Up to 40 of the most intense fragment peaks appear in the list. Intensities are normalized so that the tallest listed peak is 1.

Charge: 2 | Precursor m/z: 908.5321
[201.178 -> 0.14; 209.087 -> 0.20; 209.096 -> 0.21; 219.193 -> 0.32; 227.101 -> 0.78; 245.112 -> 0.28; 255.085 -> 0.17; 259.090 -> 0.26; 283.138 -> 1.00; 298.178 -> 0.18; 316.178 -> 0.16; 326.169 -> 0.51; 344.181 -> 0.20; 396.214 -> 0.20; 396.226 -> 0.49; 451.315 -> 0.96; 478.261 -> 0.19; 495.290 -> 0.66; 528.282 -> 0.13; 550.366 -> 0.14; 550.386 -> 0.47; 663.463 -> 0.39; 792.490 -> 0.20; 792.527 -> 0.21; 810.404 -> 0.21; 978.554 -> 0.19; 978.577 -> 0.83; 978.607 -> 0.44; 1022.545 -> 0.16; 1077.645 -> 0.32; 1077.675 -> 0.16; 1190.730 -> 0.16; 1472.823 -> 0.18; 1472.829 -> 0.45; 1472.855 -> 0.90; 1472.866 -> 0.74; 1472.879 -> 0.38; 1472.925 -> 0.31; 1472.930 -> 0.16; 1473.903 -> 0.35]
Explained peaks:
- y1 +K(+304.21), 451.315
- y2 +V, 550.386
- y3 +I, 663.463
- y4 +E, 792.527
- y5 +W, 978.607
- y6 +V, 1077.675
- y7 +L, 1190.730
- y10 +PGQ, 1472.879
- b2 +(+42.01)-TT, 245.112
- b3 +V, 344.181
- b2-H2O, 227.101
- b3-H2O, 326.169
- int. PGQ, 283.138
- int. TVP, 298.178
- int. PGQL, 396.226
- int. PGQLV, 495.290
- int. LVWE, 528.282
Best candidate: (+42.01)-TTVPGQLVWEIVK(+304.21) (prob. 99%)
Modifications: acetylation on the N-terminus and an iTRAQ 8-plex tag on K13 | Theoretical neutral mass: 1815.0449 Da | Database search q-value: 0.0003 | Precursor neutral mass: 1815.050 Da | Stretches of unproven order: T1-T2, P4-Q6

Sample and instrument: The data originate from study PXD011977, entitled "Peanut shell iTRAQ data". The sample under study is from Arachis hypogaea. The sample: run type: fraction series; material: shell; extract: high-pH reversed-phase peptide fraction; itraq channels: mixed treatment conditions. Proteolytic enzyme: trypsin. Mass spectrometer used: TripleTOF 5600.